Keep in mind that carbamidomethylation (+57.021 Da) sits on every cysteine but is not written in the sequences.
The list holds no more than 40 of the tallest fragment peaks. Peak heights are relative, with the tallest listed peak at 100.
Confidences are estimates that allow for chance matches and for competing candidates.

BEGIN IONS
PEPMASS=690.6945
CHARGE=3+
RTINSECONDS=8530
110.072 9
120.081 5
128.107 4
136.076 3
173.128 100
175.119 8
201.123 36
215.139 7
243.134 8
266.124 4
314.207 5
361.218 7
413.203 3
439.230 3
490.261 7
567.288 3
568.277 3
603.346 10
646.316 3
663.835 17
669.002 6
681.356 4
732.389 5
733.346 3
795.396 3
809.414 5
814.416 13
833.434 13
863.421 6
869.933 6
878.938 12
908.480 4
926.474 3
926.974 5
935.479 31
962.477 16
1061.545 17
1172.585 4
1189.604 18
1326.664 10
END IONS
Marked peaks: y_1 +R 175.12; y_3 +SV 361.22; y_4 +E 490.26; y_5 +L 603.35; y_6 +E 732.39; y_7 +T 833.43; y_8 +E 962.48; y_9 +V 1061.55; y_10 +Q 1189.60; y_11 +H 1326.66; y_11 2+ 663.84; y_14 2+ +STL 814.42; y_15 2+ +E 878.94; y_16 2+ +L 935.48; b_2 +SI 201.12; b_3 +L 314.21; y_10-NH3 1172.59; y_15-H2O 2+ 869.93; y_16-H2O 2+ 926.47; y_16-NH3 2+ 926.97; a_2 173.13; int. TL 215.14; int. LE 243.13; int. HQ 266.12; int. STLH 439.23; imm H 110.07
Rank 1: SILESTLHQVETELESVR
Assignment confidence: 0.99
Mods: none
Formula: C88H148N24O33
Intensity explained: 87%
From protein: AAEL010975-PA (AaeL_AAEL010975, A0A1S4FRZ3)
Protein positions: 255-272
Measured neutral mass: 2069.062 Da
Order taken from the database: S1-I2, S5-L7, S16-V17

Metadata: The sample derives from Aedes aegypti aegypti. Aedes aegypti females were injected with dsRNA against eggshell organizing factor 1 (EOF1) or a firefly luciferase control, then blood fed. Eggshells from mature follicles were isolated and their proteins compared by proteomics to find proteins changed by EOF1 knockdown. Recorded for this sample: material: eggshell from mature ovarian follicles; extract: 6 M guanidine hydrochloride extraction, gel band; time: 4 days after blood meal. The proteins were cleaved with trypsin. MS instrument: Q Exactive Plus.